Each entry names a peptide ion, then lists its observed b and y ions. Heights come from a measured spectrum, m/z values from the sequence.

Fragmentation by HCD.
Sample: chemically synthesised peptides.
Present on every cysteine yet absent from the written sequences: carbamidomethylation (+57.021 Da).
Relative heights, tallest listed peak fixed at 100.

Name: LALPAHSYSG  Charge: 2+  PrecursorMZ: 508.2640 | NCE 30
163.071 = 14% (y2)
185.128 = 91% (b2)
298.213 = 9% (b3)
326.135 = 1% (y3)
359.661 = 16% (y7++)
416.203 = 17% (y8++)
451.722 = 1% (y9++)
550.226 = 19% (y5)
621.263 = 6% (y6)
718.315 = 100% (y7)
831.400 = 35% (y8)
853.457 = 3% (b8)
902.437 = 16% (y9)

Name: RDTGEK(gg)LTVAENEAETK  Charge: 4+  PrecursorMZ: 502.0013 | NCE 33
147.113 = 38% (y1)
248.160 = 80% (y2)
272.135 = 11% (b2)
280.127 = 4% (b5++)
373.183 = 16% (b3)
377.203 = 28% (y3)
401.196 = 31% (b6++)
430.204 = 24% (b4)
448.240 = 100% (y4)
457.738 = 24% (b7++)
508.262 = 44% (b8++)
557.796 = 23% (b9++)
559.247 = 88% (b5)
577.283 = 70% (y5)
593.315 = 19% (b10++)
657.836 = 9% (b11++)
691.326 = 80% (y6)
801.385 = 37% (b6)
820.368 = 35% (y7)
891.405 = 26% (y8)
914.469 = 26% (b7)
1015.517 = 7% (b8)
1114.585 = 8% (b9)

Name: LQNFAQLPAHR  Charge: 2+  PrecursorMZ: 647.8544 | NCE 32
175.119 = 22% (y1)
242.150 = 55% (b2)
312.178 = 7% (y2)
356.193 = 23% (b3)
383.215 = 5% (y3)
396.727 = 2% (y7++)
470.262 = 2% (y8++)
480.268 = 100% (y4)
503.261 = 7% (b4)
527.283 = 5% (y9++)
574.298 = 9% (b5)
591.312 = 4% (y10++)
593.352 = 39% (y5)
702.357 = 3% (b6)
721.410 = 48% (y6)
792.448 = 74% (y7)
815.441 = 3% (b7)
939.516 = 35% (y8)
1053.559 = 97% (y9)
1181.617 = 2% (y10)

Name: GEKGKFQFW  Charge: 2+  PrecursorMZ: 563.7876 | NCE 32
187.071 = 27% (b2)
205.097 = 100% (y1)
324.179 = 3% (b6++)
352.166 = 73% (y2)
372.188 = 10% (b4)
388.208 = 6% (b7++)
461.743 = 23% (b8++)
470.756 = 42% (y7++)
480.224 = 4% (y3)
500.283 = 17% (b5)
535.277 = 4% (y8++)
627.293 = 4% (y4)
647.351 = 21% (b6)
755.388 = 5% (y5)
775.410 = 37% (b7)
812.409 = 46% (y6)
922.478 = 29% (b8)
940.504 = 34% (y7)

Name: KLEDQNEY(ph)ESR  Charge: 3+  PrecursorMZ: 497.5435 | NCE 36
175.119 = 27% (y1)
242.186 = 17% (b2)
262.151 = 85% (y2)
371.229 = 28% (b3)
391.194 = 72% (y3)
486.256 = 36% (b4)
614.314 = 15% (b5)
634.223 = 100% (y4)
728.357 = 11% (b6)
763.266 = 25% (y5)
857.400 = 6% (b7)
877.309 = 11% (y6)

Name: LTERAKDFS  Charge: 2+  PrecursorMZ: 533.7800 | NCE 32
106.050 = 14% (y1)
215.139 = 77% (b2)
253.118 = 39% (y2)
407.725 = 31% (b7++)
481.259 = 57% (b8++)
496.240 = 6% (y4)
500.283 = 10% (b4)
567.277 = 6% (y5)
571.320 = 11% (b5)
699.415 = 53% (b6)
723.378 = 7% (y6)
814.442 = 100% (b7)
961.510 = 4% (b8)

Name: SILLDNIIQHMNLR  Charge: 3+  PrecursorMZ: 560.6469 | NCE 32
175.119 = 12% (y1)
201.123 = 100% (b2)
314.207 = 7% (b3)
402.246 = 5% (y3)
456.248 = 15% (y7++)
512.790 = 4% (y8++)
533.286 = 9% (y4)
569.811 = 12% (y9++)
627.325 = 20% (y10++)
683.867 = 22% (y11++)
740.409 = 25% (y12++)
798.404 = 21% (y6)
911.488 = 21% (y7)
1253.642 = 4% (y10)
1505.814 = 3% (b13)